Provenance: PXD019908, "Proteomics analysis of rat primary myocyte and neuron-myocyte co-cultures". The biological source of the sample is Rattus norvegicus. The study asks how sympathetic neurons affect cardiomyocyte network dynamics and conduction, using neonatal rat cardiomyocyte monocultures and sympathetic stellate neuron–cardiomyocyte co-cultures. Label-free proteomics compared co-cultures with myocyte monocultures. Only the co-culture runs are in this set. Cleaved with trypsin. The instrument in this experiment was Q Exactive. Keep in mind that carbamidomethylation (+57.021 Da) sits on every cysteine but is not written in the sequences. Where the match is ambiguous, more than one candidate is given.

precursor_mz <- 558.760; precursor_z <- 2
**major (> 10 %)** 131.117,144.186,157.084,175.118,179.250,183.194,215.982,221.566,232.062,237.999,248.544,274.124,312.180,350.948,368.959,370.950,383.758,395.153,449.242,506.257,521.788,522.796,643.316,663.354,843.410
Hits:
1) LCAEHGHHR (prob. 0.99)
Modified residues: only the fixed ones; Elemental formula: C45H69N19O13S; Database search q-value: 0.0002; Protein's organism: Rattus norvegicus; Order not shown by the fragments: L1-C2, A3-E4
Assignments: 175.118 is y(1), 312.180 is y(2), 449.242 is y(3), 506.257 is y(4), 643.316 is y(5), 843.410 is y(7), 274.124 is b(2)